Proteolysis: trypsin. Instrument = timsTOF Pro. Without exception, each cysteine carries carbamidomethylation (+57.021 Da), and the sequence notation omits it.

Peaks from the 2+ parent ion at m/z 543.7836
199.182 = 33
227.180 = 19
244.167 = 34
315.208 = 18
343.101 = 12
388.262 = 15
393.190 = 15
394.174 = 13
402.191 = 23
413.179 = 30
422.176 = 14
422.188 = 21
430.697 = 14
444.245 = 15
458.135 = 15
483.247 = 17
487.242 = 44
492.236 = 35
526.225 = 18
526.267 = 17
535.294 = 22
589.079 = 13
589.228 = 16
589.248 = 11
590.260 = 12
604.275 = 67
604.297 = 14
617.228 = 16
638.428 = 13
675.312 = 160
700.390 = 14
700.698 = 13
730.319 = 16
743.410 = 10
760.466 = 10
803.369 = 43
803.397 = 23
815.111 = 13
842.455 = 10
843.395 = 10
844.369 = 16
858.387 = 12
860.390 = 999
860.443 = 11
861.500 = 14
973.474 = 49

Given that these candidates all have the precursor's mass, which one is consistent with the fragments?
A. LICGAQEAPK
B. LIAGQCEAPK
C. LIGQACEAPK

Answer: C
Matched b and y ion counts: 8 for A, 9 for B and 12 for C.

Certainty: very high, 99%
Peak annotations: {"199.182": "a2", "244.167": "y2", "315.208": "y3", "393.190": "y7-H2O++", "402.191": "y7++", "422.188": "y8-NH3++", "430.697": "y8++", "444.245": "y4", "487.242": "y9++", "604.275": "y5", "675.312": "y6", "803.369": "y7", "843.395": "b8", "860.390": "y8", "973.474": "y9"}